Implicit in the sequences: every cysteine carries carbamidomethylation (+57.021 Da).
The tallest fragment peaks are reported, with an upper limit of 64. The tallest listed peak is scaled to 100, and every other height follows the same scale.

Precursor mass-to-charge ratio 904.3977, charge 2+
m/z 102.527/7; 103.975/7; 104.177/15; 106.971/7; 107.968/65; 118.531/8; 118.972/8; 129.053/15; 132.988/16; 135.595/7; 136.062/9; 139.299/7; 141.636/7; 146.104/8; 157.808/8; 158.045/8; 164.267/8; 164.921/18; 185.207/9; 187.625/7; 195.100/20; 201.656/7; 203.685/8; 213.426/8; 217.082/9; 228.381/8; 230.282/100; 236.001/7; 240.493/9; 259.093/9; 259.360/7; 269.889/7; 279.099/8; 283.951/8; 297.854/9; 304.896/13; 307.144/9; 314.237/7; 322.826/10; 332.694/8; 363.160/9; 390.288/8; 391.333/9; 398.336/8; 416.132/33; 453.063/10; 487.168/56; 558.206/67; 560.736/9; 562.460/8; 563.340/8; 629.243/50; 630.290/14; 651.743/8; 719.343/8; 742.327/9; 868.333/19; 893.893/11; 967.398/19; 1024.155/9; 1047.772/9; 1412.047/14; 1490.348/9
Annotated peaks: {"307.14": "y_2", "487.17": "b_4", "558.21": "b_5", "629.24": "b_6", "742.33": "b_7", "868.33": "y_8", "967.40": "y_9"}
Ranking:
- [Formyl]-DDDIAALVVDNGSGMCK	0.40

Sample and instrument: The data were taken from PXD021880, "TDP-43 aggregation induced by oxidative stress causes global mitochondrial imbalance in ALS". Sample organism: Mus musculus. Peptides were produced with trypsin as the protease. The mass spectrometer was Q Exactive HF. The peak lists were processed by MaxQuant, which moves fragments of known charge to their 1+ m/z.